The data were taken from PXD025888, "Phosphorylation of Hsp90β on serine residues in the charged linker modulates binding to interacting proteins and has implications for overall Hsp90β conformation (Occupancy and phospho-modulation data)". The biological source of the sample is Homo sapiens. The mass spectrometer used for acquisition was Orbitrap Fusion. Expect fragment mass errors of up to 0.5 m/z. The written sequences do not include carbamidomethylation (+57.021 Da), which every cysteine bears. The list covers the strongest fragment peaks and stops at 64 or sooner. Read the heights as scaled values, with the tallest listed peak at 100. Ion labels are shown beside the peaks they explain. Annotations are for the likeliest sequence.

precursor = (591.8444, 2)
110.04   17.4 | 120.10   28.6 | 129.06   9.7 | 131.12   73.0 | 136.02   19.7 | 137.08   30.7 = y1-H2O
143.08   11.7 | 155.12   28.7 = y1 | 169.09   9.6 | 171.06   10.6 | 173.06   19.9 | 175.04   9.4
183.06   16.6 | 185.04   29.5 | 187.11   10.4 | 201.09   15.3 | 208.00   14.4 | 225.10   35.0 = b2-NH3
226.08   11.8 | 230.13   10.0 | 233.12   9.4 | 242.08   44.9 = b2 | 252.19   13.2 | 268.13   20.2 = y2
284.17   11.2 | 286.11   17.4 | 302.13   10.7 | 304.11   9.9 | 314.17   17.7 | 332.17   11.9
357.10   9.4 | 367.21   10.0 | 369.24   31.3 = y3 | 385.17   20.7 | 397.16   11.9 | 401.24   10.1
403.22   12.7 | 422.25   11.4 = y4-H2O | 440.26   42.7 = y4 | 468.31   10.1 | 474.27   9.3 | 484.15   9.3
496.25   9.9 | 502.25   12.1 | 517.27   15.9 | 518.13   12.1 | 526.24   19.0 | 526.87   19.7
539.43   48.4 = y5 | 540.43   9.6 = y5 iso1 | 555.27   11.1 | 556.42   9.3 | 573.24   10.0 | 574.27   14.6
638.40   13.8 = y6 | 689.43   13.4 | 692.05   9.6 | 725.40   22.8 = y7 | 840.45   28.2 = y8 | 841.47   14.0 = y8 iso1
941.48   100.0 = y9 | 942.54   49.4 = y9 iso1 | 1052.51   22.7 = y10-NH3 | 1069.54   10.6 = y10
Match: IQTDSVVATLK(+8.01)
Probability correct: 0.99
Alternatives: -
PTMs: a heavy SILAC label on K11
Mass error: -0.4 ppm
Explained intensity: 45%
Protein match: Porphobilinogen deaminase (HMBS, P08397)
Protein positions: 33-43